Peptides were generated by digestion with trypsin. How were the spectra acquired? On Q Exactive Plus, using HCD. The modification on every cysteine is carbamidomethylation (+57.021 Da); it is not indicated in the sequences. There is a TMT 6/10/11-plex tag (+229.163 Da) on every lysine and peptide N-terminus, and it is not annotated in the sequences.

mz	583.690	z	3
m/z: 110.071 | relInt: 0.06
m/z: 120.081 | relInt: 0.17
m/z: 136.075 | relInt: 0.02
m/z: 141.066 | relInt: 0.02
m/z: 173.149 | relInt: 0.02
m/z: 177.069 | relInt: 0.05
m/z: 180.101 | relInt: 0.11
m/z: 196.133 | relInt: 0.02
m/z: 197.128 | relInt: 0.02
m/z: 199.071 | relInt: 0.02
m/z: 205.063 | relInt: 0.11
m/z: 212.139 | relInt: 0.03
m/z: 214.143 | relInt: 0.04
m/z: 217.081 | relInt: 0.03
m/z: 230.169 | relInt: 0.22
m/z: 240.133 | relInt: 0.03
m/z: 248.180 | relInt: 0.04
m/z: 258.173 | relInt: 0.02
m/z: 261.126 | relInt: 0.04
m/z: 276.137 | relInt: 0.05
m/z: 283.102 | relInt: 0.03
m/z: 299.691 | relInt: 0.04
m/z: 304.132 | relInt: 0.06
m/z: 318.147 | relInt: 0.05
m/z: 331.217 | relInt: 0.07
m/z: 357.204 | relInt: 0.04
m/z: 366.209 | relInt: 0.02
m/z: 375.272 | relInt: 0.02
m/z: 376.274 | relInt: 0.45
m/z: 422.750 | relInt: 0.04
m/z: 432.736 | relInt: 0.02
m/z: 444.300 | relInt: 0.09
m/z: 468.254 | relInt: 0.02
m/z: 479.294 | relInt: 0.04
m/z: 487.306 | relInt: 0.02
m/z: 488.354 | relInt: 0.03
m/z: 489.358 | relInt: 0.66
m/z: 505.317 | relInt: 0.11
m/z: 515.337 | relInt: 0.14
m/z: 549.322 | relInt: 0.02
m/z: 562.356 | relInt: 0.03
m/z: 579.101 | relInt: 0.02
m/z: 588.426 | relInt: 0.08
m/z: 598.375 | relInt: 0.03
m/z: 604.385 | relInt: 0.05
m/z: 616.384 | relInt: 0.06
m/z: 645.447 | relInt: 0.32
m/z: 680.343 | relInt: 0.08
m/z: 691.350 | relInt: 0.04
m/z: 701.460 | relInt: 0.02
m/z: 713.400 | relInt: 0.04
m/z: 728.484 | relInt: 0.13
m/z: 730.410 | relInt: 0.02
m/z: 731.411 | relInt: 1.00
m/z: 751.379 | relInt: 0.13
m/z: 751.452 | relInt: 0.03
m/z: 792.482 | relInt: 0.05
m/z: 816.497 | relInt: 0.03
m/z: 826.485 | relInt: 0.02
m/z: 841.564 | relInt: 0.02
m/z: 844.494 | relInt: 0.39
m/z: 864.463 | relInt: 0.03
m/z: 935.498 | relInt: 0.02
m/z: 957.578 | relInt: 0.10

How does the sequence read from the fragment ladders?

Given a precursor m/z of 583.690 and a charge of 3+, the neutral mass equals 1748.048 Da.

y series, read from the C-terminus, beginning at water plus a proton (19.018):
y1 376.274: +357.256 = K(+229.16)
y2 489.358: +113.084 = L/I
y3 588.426: +99.068 = V
y4 645.447: +57.021 = G
y5 792.482: +147.035 = M(+15.99)
From the end of the y ladder to the whole peptide (MH+): 956.57 = a gap (residues unknown)

b-ion series, N-terminus onward, starting at 1.007 (a proton):
b1 331.217: +330.210 = T with the terminal +229.16
b2 444.300: +113.083 = L/I
b3 515.337: +71.037 = A
b4 616.384: +101.047 = T
b5 731.411: +115.027 = D
b6 844.494: +113.083 = L/I
b7 957.578: +113.084 = L/I

The assignment is TLATDILM[+15.9949]GVLK, and calculation gives its mass as 1748.052 Da. These steps cannot tell L from I.

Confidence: very high, 99%
Ions assigned: 376.274 y1, 489.358 y2, 588.426 y3, 645.447 y4, 792.482 y5, 331.217 b1, 444.300 b2, 515.337 b3, 616.384 b4, 731.411 b5, 844.494 b6, 957.578 b7, 728.484 y5-CH4SO, 841.564 y6-CH4SO, 598.375 b4-H2O, 713.400 b5-H2O, 826.485 b6-H2O, 816.497 a6, 562.356 prec-CH4SO+++, 177.069 internal M[+15.9949]G-CO, 199.071 internal TD-H2O, 205.063 internal M[+15.9949]G, 217.081 internal TD, 261.126 internal LM[+15.9949], 304.132 internal M[+15.9949]GV, 318.147 internal LM[+15.9949]G, 230.169 cleaved tag